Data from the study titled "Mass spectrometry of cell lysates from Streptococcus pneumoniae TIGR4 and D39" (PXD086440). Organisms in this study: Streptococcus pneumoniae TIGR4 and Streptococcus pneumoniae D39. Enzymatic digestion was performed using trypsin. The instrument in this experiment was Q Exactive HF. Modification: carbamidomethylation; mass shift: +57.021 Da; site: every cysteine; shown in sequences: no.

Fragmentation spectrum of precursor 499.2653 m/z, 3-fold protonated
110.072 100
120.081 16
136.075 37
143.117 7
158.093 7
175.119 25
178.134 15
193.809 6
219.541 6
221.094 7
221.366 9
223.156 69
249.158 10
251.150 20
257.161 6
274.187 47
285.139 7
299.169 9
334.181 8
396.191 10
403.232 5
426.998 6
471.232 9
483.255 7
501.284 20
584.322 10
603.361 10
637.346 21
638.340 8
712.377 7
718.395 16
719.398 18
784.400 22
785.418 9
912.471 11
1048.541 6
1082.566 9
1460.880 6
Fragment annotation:
175.12	y1
274.19	y2
403.23	y3
637.35	y5
784.40	y6
912.47	y7
1082.57	y9
251.15	b2
471.23	b4
584.32	b5
712.38	b6
158.09	y1-NH3
257.16	y2-NH3
483.26	y4-NH3
223.16	a2
221.09	internal YG
299.17	internal GIQ
110.07	immonium H
120.08	immonium F
136.08	immonium Y
First choice: HIYGIQFHPEVR [very high]
Matched intensity: 72%; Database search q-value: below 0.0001; Organism: Streptococcus pneumoniae; Order not shown by the fragments: H1-I2, H8-P9